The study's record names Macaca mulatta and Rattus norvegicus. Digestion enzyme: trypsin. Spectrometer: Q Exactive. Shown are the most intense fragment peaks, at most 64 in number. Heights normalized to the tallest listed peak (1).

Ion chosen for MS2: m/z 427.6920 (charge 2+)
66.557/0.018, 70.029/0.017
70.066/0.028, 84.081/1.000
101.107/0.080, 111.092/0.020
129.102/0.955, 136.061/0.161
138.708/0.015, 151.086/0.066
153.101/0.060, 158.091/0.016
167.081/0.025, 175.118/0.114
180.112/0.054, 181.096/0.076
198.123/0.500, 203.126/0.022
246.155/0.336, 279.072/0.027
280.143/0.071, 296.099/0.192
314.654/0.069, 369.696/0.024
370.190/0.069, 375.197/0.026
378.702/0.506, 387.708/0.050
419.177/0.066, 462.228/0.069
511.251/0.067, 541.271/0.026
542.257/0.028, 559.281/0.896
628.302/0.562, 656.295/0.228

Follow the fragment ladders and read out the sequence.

The precursor has m/z 427.6920 and charge 2+, which gives a neutral mass of 853.369 Da.

y ions: C-terminus first, starting mass water plus a proton (19.018):
y1 175.118: +156.100 = R
y2 246.155: +71.037 = A
y3 375.197: +129.042 = E
y4 462.228: +87.031 = S
y5 559.281: +97.053 = P
Step from the final y ion to the whole peptide (MH+): 295.10 = a gap, left open

From these steps alone: <295.10>PSEAR.

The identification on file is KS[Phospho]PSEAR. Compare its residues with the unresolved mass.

Gap 295.10 -> KS[Phospho] (295.093)
The whole peptide comes to 853.369 Da, against 853.369 measured.

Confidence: near certain
Assignments:
84.081	Imm-K-NH3
559.281	y5
628.302	y6-H3PO4
378.702	parent-H3PO4++
198.123	b2-H3PO4
246.155	y2
296.099	b2
175.118	y1
101.107	a1
280.143	y5++
462.228	y4
314.654	y6-H3PO4++
511.251	b5-H3PO4
419.177	parent-NH3++
70.066	Imm-P
542.257	y5-NH3
279.072	b2-NH3
541.271	y5-H2O
375.197	y3
158.091	y1-NH3